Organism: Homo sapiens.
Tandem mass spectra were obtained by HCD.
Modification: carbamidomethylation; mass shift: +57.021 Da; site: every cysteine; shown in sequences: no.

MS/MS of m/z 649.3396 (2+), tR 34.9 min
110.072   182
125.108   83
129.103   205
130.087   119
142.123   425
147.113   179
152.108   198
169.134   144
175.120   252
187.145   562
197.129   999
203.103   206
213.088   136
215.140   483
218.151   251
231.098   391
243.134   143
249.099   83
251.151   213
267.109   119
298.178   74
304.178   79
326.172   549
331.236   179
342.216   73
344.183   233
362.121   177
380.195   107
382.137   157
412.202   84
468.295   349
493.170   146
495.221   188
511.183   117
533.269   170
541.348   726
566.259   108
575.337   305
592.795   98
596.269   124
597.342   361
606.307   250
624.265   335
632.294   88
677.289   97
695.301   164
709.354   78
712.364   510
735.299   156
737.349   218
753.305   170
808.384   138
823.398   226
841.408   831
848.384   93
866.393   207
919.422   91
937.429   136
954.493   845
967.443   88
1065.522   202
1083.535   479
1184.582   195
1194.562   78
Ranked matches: {"LTELEDEHLAK": "99%"}
Formula: C56H92N14O21; Calculated monoisotopic mass: 1296.6561 Da; Explained intensity: 66%; Backbone bonds with an ion: 10 of 10; Taxon: Homo sapiens; Precursor neutral mass: 1296.665 Da; Order not fixed by the main ion series: none
Peak identities: 110.07 [immonium H], 129.10 [y1-H2O], 130.09 [y1-NH3], 147.11 [y1], 187.15 [a2], 197.13 [b2-H2O], 203.10 [internal TE-CO], 213.09 [internal TE-H2O], 215.14 [b2], 218.15 [y2], 231.10 [internal TE], 243.13 [internal EL], 249.10 [internal EH-H2O], 251.15 [internal HL], 267.11 [internal EH], 326.17 [b3-H2O], 331.24 [y3], 344.18 [b3], 380.20 [internal EHL], 382.14 [internal DEH], 412.20 [y7-H2O 2+], 468.30 [y4], 495.22 [internal DEHL], 511.18 [internal EDEH], 533.27 [y9-H2O 2+], 592.80 [y10 2+], 597.34 [y5], 712.36 [y6], 823.40 [y7-H2O], 841.41 [y7], 954.49 [y8], 967.44 [b8], 1065.52 [y9-H2O], 1083.54 [y9], 1184.58 [y10]